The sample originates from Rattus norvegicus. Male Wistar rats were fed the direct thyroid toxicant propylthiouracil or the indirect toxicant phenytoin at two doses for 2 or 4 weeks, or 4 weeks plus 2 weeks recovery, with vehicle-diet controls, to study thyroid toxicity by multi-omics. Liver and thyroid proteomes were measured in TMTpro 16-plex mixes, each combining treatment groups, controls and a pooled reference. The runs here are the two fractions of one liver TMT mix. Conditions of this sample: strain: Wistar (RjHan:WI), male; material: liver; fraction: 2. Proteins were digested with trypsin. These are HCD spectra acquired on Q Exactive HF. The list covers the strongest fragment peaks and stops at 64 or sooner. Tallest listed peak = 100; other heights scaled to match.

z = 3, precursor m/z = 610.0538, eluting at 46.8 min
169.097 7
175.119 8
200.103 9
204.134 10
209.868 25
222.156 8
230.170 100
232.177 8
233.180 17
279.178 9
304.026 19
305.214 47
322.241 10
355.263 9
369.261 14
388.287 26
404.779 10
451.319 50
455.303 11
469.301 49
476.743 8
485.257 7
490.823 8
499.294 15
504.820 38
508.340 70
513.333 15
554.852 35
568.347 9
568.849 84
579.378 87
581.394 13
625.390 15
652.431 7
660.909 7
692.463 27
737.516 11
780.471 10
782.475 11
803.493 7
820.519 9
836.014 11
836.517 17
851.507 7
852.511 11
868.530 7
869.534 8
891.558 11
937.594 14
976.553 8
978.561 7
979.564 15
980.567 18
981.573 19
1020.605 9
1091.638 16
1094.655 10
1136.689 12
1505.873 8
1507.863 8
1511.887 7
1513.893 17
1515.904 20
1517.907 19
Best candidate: [TMTpro]-K[TMTpro]AEAQIAGK[TMTpro], 99%
Modifications: a TMTpro tag on the N-terminus, a TMTpro tag on K1 and a TMTpro tag on K9
Calculated monoisotopic mass: 1827.1400 Da
Share of listed intensity explained: 49%
Cleavages seen: 8 of 8
Residues the ladder does not order: none
Peak labels:
169.097 7 n/a
175.119 8 n/a
200.103 9 AQ internal
204.134 10 n/a
209.868 25 n/a
222.156 8 n/a
230.170 100 n/a
232.177 8 n/a
233.180 17 n/a
279.178 9 n/a
304.026 19 n/a
305.214 47 cleaved tag
322.241 10 n/a
355.263 9 n/a
369.261 14 b1^2
388.287 26 n/a
404.779 10 b2^2
451.319 50 y1
455.303 11 n/a
469.301 49 b3^2
476.743 8 n/a
485.257 7 n/a
490.823 8 n/a
499.294 15 n/a
504.820 38 b4^2
508.340 70 y2
513.333 15 n/a
554.852 35 n/a
568.347 9 n/a
568.849 84 b5^2
579.378 87 y3
581.394 13 n/a
625.390 15 b6^2
652.431 7 n/a
660.909 7 b7^2
692.463 27 y4
737.516 11 b1
780.471 10 n/a
782.475 11 n/a
803.493 7 y5-17
820.519 9 y5
836.014 11 n/a
836.517 17 n/a
851.507 7 n/a
852.511 11 n/a
868.530 7 n/a
869.534 8 n/a
891.558 11 y6
937.594 14 b3
976.553 8 n/a
978.561 7 n/a
979.564 15 n/a
980.567 18 n/a
981.573 19 n/a
1020.605 9 y7
1091.638 16 y8
1094.655 10 n/a
1136.689 12 b5
1505.873 8 n/a
1507.863 8 n/a
1511.887 7 n/a
1513.893 17 n/a
1515.904 20 n/a
1517.907 19 n/a